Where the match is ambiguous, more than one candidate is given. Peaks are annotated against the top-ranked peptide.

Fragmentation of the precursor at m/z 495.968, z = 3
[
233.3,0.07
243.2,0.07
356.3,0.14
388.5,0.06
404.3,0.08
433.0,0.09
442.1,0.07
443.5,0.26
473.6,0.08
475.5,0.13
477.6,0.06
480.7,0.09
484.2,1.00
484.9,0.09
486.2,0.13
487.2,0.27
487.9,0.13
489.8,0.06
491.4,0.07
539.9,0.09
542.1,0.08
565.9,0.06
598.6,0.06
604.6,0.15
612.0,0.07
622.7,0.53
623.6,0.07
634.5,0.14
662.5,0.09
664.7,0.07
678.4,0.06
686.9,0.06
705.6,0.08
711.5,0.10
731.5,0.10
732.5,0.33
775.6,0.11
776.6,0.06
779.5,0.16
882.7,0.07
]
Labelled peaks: 404.3 y4, 491.4 y5 +S, 604.6 y6 +I, 705.6 y7 +T, 565.9 y11^2, 622.7 y12^2 +L, 686.9 y13^2 +E, 243.2 b2 +LE, 356.3 b3 +L, 484.2 b4 +K, 882.7 b8, 442.1 b8^2, 542.1 b10^2 +IS, 662.5 b6-18, 433.0 b8-18^2, 612.0 b12-18^2
Sequence: LELKPVTTISGTVK (very high)
Share of listed intensity explained: 49%
Cleavages seen: 8 of 13
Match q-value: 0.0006
Neutral mass: 1484.882 Da
Order not fixed by the main ion series: P5-T7, G11-K14

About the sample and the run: Species of origin: Selaginella moellendorffii. The sample: run type: fraction series; material: green tissue; extract: native protein extract, size exclusion chromatography; fraction: SEC fraction 05. Proteolytic enzyme: trypsin. Mass spectrometer used: Orbitrap Fusion Lumos. Fragment tolerance: 0.5 m/z.